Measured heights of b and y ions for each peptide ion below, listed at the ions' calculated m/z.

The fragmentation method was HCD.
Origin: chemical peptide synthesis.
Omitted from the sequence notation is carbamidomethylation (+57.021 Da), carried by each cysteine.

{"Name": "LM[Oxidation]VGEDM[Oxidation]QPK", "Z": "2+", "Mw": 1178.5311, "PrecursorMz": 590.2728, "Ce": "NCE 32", "mz": [147.113, 244.166, 261.127, 360.195, 372.224, 519.260, 533.731, 634.286, 763.329, 820.351, 919.419, 1066.454], "rel": [37, 51, 100, 15, 7, 20, 18, 19, 16, 82, 99, 10], "ann": ["y1", "y2", "b2", "b3", "y3", "y4", "y9++", "y5", "y6", "y7", "y8", "y9"]}

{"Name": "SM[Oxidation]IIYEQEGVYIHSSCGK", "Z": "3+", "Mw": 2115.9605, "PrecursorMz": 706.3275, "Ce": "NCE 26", "mz": [147.113, 204.134, 235.075, 338.148, 348.159, 364.165, 451.197, 461.243, 476.221, 538.229, 554.266, 618.788, 624.306, 675.288, 682.817, 747.338, 753.349, 788.372, 828.870, 877.409, 881.407, 885.412, 941.954, 951.435, 1050.504, 1107.525, 1166.540, 1236.568, 1364.626], "rel": [5, 2, 87, 1, 66, 2, 2, 20, 7, 13, 9, 9, 4, 21, 15, 28, 2, 10, 100, 2, 2, 71, 68, 23, 2, 13, 1, 6, 2], "ann": ["y1", "y2", "b2", "y6++", "b3", "y3", "y4", "b4", "y8++", "y5", "y10++", "y11++", "b5", "y6", "y12++", "y13++", "b6", "y7", "y14++", "b15++", "b7", "y15++", "y16++", "y8", "y9", "y10", "b10", "y11", "y12"]}

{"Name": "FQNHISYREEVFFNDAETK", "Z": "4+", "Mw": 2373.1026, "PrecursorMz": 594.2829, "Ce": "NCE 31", "mz": [147.113, 248.160, 276.134, 282.137, 377.203, 390.177, 412.693, 435.539, 448.240, 523.762, 527.236, 563.267, 588.283, 640.320, 652.805, 662.318, 677.310, 700.332, 702.339, 727.352, 743.019, 743.340, 775.873, 824.378, 824.386, 849.407, 867.902, 924.444, 963.942, 971.447, 1304.602, 1403.670], "rel": [11, 31, 8, 1, 8, 3, 1, 6, 24, 1, 9, 27, 6, 6, 86, 3, 44, 3, 100, 1, 1, 2, 53, 25, 25, 7, 12, 4, 3, 3, 2, 1], "ann": ["y1", "y2", "b2", "y5++", "y3", "b3", "y7++", "b10+++", "y4", "b8++", "b4", "y5", "b9++", "b5", "b10++", "y16+++", "y6", "y17+++", "b11++", "b6", "y18+++", "b18+++", "b12++", "y7", "y13++", "b13++", "y14++", "y15++", "b15++", "y8", "b10", "b11"]}

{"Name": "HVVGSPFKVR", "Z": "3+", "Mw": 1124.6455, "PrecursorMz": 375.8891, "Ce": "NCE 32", "mz": [175.119, 201.645, 237.135, 240.632, 274.187, 289.158, 323.705, 336.203, 367.221, 393.224, 395.732, 402.282, 445.266, 480.257, 494.801, 549.351, 577.309, 646.404, 724.378, 733.436, 790.457, 889.525], "rel": [39, 2, 62, 1, 40, 1, 48, 12, 9, 21, 6, 100, 10, 65, 2, 89, 1, 40, 1, 5, 34, 5], "ann": ["y1", "y3++", "b2", "b5++", "y2", "b6++", "y5++", "b3", "y6++", "b4", "y7++", "y3", "y8++", "b5", "y9++", "y4", "b6", "y5", "b7", "y6", "y7", "y8"]}

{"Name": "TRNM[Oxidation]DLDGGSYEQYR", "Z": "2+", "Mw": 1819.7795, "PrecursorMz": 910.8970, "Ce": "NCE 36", "mz": [175.119, 258.156, 338.182, 372.199, 466.241, 595.283, 634.261, 758.347, 862.372, 902.400, 959.422, 1063.447, 1074.449, 1187.533, 1302.560], "rel": [24, 10, 7, 2, 22, 6, 9, 8, 12, 12, 100, 3, 22, 24, 9], "ann": ["y1", "b2", "y2", "b3", "y3", "y4", "b5", "y5", "b7", "y7", "y8", "b10", "y9", "y10", "y11"]}

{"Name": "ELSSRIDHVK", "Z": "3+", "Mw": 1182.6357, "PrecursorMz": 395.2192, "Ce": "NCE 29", "mz": [147.113, 192.124, 246.181, 383.240, 427.746, 471.262, 498.267, 527.804, 611.351], "rel": [31, 2, 13, 9, 25, 100, 2, 5, 2], "ann": ["y1", "y3++", "y2", "y3", "y7++", "y8++", "y4", "y9++", "y5"]}

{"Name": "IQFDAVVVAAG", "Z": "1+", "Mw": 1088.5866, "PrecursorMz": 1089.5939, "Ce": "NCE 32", "mz": [218.114, 242.150, 317.182, 389.218, 504.245, 575.282, 674.351, 773.419, 872.488, 943.525], "rel": [4, 93, 4, 17, 36, 54, 100, 43, 10, 6], "ann": ["y3", "b2", "y4", "b3", "b4", "b5", "b6", "b7", "b8", "b9"]}

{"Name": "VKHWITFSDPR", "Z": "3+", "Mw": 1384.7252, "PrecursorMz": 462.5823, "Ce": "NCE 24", "mz": [136.589, 175.119, 228.171, 237.619, 272.172, 276.158, 311.153, 332.700, 361.677, 365.230, 383.224, 387.199, 456.758, 474.231, 500.274, 551.309, 557.788, 579.788, 621.299, 643.836, 664.393, 722.347, 765.441, 835.431, 912.509, 999.541, 1021.510], "rel": [1, 3, 2, 1, 100, 1, 1, 3, 1, 2, 2, 1, 5, 6, 2, 4, 49, 1, 8, 1, 5, 9, 3, 1, 1, 1, 1], "ann": ["y2++", "y1", "b2", "y4++", "y2", "b4++", "y5++", "b5++", "y6++", "b3", "b6++", "y3", "b7++", "y4", "b8++", "b4", "b9++", "y9++", "y5", "y10++", "b5", "y6", "b6", "y7", "b7", "b8", "y8"]}

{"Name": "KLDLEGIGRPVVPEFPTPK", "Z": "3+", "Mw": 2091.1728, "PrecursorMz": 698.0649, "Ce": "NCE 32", "mz": [147.113, 242.186, 244.166, 345.213, 357.213, 408.219, 442.266, 470.297, 491.788, 589.334, 589.848, 599.340, 633.864, 639.382, 656.361, 662.375, 687.909, 718.377, 718.917, 747.427, 752.430, 769.445, 811.949, 815.430, 825.964, 826.467, 868.491, 874.491, 914.498, 925.015, 926.004, 973.541, 982.546, 982.568, 1013.567, 1110.619, 1178.689, 1277.758, 1323.742, 1493.848, 1503.853, 1622.890, 1650.921], "rel": [11, 9, 100, 4, 11, 3, 11, 4, 10, 13, 4, 5, 1, 13, 1, 4, 2, 1, 2, 21, 22, 4, 23, 16, 20, 16, 17, 3, 2, 9, 48, 5, 28, 28, 1, 6, 1, 7, 1, 1, 2, 1, 2], "ann": ["y1", "b2", "y2", "y3", "b3", "y7++", "y4", "b4", "b9++", "y5", "b11++", "b5", "y11++", "b12++", "b6", "y12++", "b13++", "y6", "y13++", "y14++", "b14++", "b7", "y15++", "y7", "b15++", "b8", "y16++", "b16++", "y8", "b17++", "y17++", "b18++", "y18++", "b9", "y9", "y10", "b11", "b12", "y12", "y14", "b14", "y15", "b15"]}

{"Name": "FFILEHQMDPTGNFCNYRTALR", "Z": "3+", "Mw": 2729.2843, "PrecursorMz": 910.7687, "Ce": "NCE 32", "mz": [175.119, 295.144, 408.228, 686.333, 785.383, 787.414, 842.897, 908.417, 915.472, 972.446, 1040.976, 1105.497, 1162.039, 1218.581], "rel": [11, 24, 6, 4, 100, 3, 6, 17, 4, 15, 18, 6, 5, 3], "ann": ["y1", "b2", "b3", "y11++", "y13++", "b6", "y14++", "y15++", "b7", "y16++", "y17++", "y18++", "y19++", "y20++"]}

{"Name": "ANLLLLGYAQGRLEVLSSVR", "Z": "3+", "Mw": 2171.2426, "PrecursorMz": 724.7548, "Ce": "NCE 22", "mz": [175.119, 186.087, 299.171, 361.219, 395.227, 412.255, 448.251, 525.340, 529.819, 558.330, 561.336, 622.359, 635.867, 638.424, 657.878, 660.404, 695.445, 739.410, 756.930, 767.920, 789.446, 806.464, 824.462, 858.508, 881.005, 902.531, 937.547, 994.089, 1057.604], "rel": [1, 14, 25, 1, 4, 21, 2, 20, 2, 6, 3, 7, 4, 16, 10, 3, 3, 16, 3, 100, 2, 2, 67, 2, 56, 3, 28, 8, 1], "ann": ["y1", "b2", "b3", "y3", "y7++", "b4", "y4", "b5", "y9++", "y10++", "y5", "y11++", "b12++", "b6", "y12++", "y6", "b7", "y13++", "b14++", "y14++", "y7", "b15++", "y15++", "b8", "y16++", "y8", "y17++", "y18++", "b10"]}

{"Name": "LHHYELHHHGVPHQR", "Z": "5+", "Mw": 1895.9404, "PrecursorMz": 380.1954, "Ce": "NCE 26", "mz": [175.119, 220.622, 251.150, 269.148, 277.484, 303.178, 323.171, 347.193, 368.857, 388.209, 402.197, 415.723, 421.204, 440.236, 449.566, 484.252, 503.920, 534.262, 537.289, 549.606, 552.782, 680.315, 680.837, 693.379, 793.399, 930.458], "rel": [20, 9, 27, 98, 48, 64, 50, 9, 14, 30, 11, 44, 11, 37, 11, 18, 12, 8, 100, 21, 10, 15, 10, 18, 16, 8], "ann": ["y1", "y3++", "b2", "y4++", "y7+++", "y2", "y8+++", "y6++", "y9+++", "b3", "b9+++", "y7++", "b10+++", "y3", "y11+++", "y8++", "y12+++", "b8++", "y4", "y13+++", "y9++", "b5", "b11++", "y6", "b6", "b7"]}

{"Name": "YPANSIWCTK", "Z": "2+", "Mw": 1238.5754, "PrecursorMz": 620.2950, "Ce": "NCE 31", "mz": [147.113, 248.160, 261.123, 332.160, 408.191, 446.203, 454.718, 533.235, 538.763, 594.270, 646.320, 707.354, 794.387, 832.399, 908.429, 979.467, 992.429, 1076.519], "rel": [8, 13, 23, 9, 25, 4, 1, 2, 100, 45, 3, 14, 25, 2, 44, 60, 1, 17], "ann": ["y1", "y2", "b2", "b3", "y3", "b4", "y7++", "b5", "y9++", "y4", "b6", "y5", "y6", "b7", "y7", "y8", "b8", "y9"]}

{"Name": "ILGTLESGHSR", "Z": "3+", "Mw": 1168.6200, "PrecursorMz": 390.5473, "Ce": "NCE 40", "mz": [175.119, 200.109, 227.175, 228.619, 262.151, 272.135, 393.199, 399.210, 456.231, 543.263, 672.306, 785.390, 886.438, 943.459], "rel": [68, 4, 7, 4, 19, 6, 3, 11, 29, 100, 90, 34, 4, 8], "ann": ["y1", "y3++", "b2", "y4++", "y2", "y5++", "y7++", "y3", "y4", "y5", "y6", "y7", "y8", "y9"]}